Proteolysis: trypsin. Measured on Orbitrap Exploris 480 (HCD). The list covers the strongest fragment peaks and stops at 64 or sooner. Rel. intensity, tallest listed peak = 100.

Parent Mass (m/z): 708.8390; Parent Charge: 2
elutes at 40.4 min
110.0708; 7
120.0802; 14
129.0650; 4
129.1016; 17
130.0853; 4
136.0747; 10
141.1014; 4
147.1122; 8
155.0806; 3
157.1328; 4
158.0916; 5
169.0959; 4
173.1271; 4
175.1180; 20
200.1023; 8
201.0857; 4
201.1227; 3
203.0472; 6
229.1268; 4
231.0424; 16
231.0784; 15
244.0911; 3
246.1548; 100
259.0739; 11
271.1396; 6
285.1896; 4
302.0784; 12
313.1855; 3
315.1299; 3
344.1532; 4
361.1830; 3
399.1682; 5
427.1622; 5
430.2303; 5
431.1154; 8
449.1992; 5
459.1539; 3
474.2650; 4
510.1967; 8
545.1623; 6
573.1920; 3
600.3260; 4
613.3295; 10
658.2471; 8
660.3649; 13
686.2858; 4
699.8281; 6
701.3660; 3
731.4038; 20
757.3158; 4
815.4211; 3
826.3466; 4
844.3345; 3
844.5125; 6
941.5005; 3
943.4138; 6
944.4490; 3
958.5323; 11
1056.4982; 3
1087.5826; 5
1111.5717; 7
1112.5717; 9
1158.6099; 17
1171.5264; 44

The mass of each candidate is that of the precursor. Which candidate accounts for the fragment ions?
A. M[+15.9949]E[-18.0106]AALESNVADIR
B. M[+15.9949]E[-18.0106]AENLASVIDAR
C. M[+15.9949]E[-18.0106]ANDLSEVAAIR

M[+15.9949]E[-18.0106]AENLASVIDAR, labeled B. Matched b and y ion counts: 7 for A, 17 for B and 4 for C.

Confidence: highly likely, 90%
Explained peaks:
158.0916,y1-17
175.1180,y1
201.0857,internal AE
229.1268,y2-17
231.0784,a2
244.0911,internal EN
246.1548,y2
259.0739,b2
315.1299,internal AEN
344.1532,y3-17
361.1830,y3
459.1539,b4
474.2650,y4
573.1920,b5
660.3649,y6
686.2858,b6
699.8281,parent-18^2+
731.4038,y7
757.3158,b7
826.3466,b8-18
941.5005,y9-17
943.4138,b9
958.5323,y9
1056.4982,b10
1087.5826,y10
1158.6099,y11
1171.5264,b11